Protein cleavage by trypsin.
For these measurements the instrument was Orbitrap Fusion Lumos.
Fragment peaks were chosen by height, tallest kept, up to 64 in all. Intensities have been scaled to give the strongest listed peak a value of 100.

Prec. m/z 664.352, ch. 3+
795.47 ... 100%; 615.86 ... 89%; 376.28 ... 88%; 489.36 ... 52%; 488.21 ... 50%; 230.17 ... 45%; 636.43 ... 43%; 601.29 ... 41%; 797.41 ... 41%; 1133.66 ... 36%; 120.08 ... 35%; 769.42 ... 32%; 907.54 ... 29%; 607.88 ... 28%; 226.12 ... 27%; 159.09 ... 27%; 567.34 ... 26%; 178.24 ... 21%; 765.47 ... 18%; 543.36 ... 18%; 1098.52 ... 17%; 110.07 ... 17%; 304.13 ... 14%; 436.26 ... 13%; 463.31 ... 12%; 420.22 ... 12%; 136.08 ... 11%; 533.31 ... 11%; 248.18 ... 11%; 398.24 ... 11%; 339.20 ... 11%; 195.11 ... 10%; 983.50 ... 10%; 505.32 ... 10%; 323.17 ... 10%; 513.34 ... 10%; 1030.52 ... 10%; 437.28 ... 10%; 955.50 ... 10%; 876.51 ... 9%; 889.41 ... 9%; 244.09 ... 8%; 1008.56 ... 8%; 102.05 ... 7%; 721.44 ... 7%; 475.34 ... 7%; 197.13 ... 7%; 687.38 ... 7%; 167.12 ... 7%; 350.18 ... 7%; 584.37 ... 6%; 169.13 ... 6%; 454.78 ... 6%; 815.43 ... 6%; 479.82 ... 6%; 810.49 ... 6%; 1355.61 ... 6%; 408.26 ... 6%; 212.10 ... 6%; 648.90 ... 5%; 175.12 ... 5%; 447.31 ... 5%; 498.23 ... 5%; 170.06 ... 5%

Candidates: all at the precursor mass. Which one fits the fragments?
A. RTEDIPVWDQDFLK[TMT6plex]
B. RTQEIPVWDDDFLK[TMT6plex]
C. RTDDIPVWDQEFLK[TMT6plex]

C = RTDDIPVWDQEFLK[TMT6plex].

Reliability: very high, 99%
Peak labels:
102.05: immonium E
120.08: immonium F
159.09: immonium W
230.17: whole tag
376.28: y1
488.21: b4
489.36: y2
498.23: internal PVWD
601.29: b5
636.43: y3
765.47: y4
769.42: a7
797.41: b7
876.51: y5-NH3
955.50: a8
983.50: b8
1008.56: y6
1098.52: b9
1355.61: b11